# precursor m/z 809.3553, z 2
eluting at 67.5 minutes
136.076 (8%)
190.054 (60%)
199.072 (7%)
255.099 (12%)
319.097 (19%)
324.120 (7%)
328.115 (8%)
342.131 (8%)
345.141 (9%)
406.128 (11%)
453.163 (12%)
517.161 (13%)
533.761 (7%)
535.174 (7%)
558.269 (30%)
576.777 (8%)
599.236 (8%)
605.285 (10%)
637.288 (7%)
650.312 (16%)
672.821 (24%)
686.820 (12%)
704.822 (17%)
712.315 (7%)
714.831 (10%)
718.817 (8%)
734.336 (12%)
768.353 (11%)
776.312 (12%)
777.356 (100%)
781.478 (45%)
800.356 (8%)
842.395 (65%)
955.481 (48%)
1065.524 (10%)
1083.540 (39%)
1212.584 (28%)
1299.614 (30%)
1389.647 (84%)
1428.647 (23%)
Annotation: y2 = 345.141, y4 = 558.269, y6 = 842.395, y7 = 955.481, y8 = 1083.540, y9 = 1212.584, y10 = 1299.614, y10^2 = 650.312, y11 = 1428.647, y11^2 = 714.831, b1 = 190.054, b2 = 319.097, b3 = 406.128, b4 = 535.174, b6 = 776.312, b10^2 = 637.288, b11^2 = 718.817, y8-17^2 = 533.761, b2-64 = 255.099, b3-64 = 342.131, b4-18 = 517.161, b5-64 = 599.236, b6-64 = 712.315, p-64^2 = 777.356, p-18^2 = 800.356, immonium Y = 136.076
Rank 1: [Acetyl]-M[Oxidation]ESEQLFHRGYY
Assignment confidence: almost certain
Elemental formula: C72H100N18O23S; Calculated monoisotopic mass: 1616.6929 Da; Precursor mass error: +1.9 ppm; Share of listed intensity explained: 69%; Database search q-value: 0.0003; Observed mass: 1616.696 Da; Order not fixed by the main ion series: F7-H8, R9-G10

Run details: Organism: Homo sapiens. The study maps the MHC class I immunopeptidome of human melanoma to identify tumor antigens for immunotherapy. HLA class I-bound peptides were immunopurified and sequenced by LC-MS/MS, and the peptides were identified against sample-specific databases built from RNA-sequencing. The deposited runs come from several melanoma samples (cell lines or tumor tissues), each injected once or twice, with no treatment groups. Tissue or cell lysis in CHAPS buffer, MHC I immunoprecipitation with W6/32 antibody beads, acid elution, C18 stage-tip peptide isolation; nanoLC-MS/MS on Orbitrap (Q Exactive HF / HF-X), positive mode, data-dependent acquisition. Undigested sample; no protease applied.